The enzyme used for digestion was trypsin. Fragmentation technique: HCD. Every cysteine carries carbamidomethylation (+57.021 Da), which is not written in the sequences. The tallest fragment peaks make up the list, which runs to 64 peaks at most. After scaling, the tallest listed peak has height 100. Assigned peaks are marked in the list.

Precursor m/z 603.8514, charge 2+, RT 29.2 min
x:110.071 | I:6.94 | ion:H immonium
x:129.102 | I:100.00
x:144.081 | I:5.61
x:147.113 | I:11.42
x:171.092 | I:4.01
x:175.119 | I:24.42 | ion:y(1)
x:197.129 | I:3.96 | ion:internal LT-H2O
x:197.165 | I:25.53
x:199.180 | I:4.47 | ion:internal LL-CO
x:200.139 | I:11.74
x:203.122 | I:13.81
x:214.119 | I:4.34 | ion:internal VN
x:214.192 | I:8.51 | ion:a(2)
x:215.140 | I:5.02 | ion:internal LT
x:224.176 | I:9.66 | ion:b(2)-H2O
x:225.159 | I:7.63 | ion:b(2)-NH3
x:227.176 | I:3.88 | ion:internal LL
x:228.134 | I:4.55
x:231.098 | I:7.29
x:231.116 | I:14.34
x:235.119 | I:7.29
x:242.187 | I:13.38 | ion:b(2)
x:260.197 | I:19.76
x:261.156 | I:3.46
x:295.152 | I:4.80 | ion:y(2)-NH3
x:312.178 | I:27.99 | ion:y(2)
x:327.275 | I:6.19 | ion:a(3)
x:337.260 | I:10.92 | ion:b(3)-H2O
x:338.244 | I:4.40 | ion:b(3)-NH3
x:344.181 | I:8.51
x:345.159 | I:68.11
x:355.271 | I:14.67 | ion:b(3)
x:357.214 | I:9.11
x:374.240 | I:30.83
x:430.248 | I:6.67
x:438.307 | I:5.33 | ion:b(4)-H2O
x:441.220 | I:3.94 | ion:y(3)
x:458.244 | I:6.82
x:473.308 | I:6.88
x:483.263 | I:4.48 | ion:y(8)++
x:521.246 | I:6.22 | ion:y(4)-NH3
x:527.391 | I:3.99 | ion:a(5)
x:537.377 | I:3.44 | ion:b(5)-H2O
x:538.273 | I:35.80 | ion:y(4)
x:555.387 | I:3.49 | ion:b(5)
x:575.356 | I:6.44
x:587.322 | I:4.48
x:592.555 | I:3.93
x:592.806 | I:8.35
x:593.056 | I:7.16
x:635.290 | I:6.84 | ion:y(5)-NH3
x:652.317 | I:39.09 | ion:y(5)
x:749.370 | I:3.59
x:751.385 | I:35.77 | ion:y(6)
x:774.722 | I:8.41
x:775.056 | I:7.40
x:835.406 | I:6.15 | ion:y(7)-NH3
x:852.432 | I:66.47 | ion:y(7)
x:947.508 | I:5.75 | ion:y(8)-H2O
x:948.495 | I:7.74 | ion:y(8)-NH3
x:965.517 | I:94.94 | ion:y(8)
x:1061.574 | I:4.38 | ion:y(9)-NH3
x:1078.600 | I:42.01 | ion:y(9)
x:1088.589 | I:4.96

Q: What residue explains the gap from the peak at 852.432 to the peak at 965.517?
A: The step is 113.085; leucine or isoleucine (L/I) has residue mass 113.084 and matches it.

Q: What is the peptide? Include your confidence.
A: {"KLLTVNPEHR": "high"}